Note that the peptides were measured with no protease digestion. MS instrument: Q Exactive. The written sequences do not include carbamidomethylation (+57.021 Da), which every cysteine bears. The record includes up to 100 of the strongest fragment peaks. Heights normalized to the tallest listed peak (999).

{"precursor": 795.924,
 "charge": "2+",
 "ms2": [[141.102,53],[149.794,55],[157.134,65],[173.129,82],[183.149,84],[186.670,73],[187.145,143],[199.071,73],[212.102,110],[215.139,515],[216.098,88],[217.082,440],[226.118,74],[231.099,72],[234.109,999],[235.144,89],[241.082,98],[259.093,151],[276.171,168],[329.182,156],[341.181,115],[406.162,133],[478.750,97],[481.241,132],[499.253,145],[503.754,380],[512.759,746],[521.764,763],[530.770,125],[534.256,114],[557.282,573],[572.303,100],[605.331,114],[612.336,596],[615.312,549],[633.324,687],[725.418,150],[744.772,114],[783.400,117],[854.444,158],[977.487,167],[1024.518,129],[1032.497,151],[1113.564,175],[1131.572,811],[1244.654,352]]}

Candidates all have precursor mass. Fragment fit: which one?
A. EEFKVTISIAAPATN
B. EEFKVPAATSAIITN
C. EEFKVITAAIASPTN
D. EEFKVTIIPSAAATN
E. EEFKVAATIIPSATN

EEFKVPAATSAIITN (B). The b and y ion matches total 5 for A, 8 for B, 5 for C, 5 for D and 5 for E.

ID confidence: secure, 99%
Ions assigned: 187.145 -> IT-CO internal, 215.139 -> IT internal, 216.098 -> y2-H2O, 217.082 -> y2-NH3, 231.099 -> a2, 234.109 -> y2, 241.082 -> b2-H2O, 259.093 -> b2, 276.171 -> FK internal, 329.182 -> y3-H2O, 341.181 -> PAAT internal, 406.162 -> b3, 499.253 -> PAATSA internal, 521.764 -> b10-H2O++, 530.770 -> b10++, 534.256 -> b4, 557.282 -> b11-H2O++, 605.331 -> a5, 615.312 -> b5-H2O, 633.324 -> b5, 783.400 -> b7-H2O, 854.444 -> b8-H2O, 1113.564 -> b11-H2O, 1131.572 -> b11, 1244.654 -> b12